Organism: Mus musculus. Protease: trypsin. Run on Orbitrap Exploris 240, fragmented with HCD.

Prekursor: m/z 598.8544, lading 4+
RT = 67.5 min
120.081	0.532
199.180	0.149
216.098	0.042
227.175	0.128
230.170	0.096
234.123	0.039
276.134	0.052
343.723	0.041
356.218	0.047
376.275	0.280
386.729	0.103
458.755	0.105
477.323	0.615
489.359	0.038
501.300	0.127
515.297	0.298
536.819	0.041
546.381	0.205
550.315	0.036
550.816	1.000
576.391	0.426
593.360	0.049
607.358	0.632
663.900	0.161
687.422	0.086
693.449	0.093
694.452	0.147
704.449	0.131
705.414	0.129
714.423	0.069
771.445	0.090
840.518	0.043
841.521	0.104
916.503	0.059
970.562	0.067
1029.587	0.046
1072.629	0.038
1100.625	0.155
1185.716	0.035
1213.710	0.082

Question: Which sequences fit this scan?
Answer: [TMT6plex]-RTAVDSGIALLTNFQVTK[TMT6plex]
Reliability: near certain, 99%

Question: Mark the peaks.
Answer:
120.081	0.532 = immonium F
199.180	0.149 = int(LL-28)
216.098	0.042 = int(TN)
227.175	0.128 = int(LL)
230.170	0.096 = whole tag
234.123	0.039 = unassigned
276.134	0.052 = int(FQ)
343.723	0.041 = y4-18(2+)
356.218	0.047 = unassigned
376.275	0.280 = y1
386.729	0.103 = b5(2+)
458.755	0.105 = b7(2+)
477.323	0.615 = y2
489.359	0.038 = unassigned
501.300	0.127 = unassigned
515.297	0.298 = b8(2+)
536.819	0.041 = unassigned
546.381	0.205 = unassigned
550.315	0.036 = unassigned
550.816	1.000 = b9(2+)
576.391	0.426 = y3
593.360	0.049 = unassigned
607.358	0.632 = b10(2+)
663.900	0.161 = b11(2+)
687.422	0.086 = y4-17
693.449	0.093 = unassigned
694.452	0.147 = unassigned
704.449	0.131 = y4
705.414	0.129 = b12-18(2+)
714.423	0.069 = b12(2+)
771.445	0.090 = b13(2+)
840.518	0.043 = unassigned
841.521	0.104 = unassigned
916.503	0.059 = b7
970.562	0.067 = unassigned
1029.587	0.046 = b8
1072.629	0.038 = a9
1100.625	0.155 = b9
1185.716	0.035 = a10
1213.710	0.082 = b10

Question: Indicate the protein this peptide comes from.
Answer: Carbamoyl-phosphate synthase [ammonia], mitochondrial (Cps1, Q8C196), residues 1454 to 1471.

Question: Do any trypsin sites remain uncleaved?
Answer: After R1; 1 in total.

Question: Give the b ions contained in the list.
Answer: b5, b7, b8, b9, b10, b11, b12 and b13.

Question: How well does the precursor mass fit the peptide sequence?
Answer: The computed m/z is 598.8546; the error is therefore -0.3 ppm.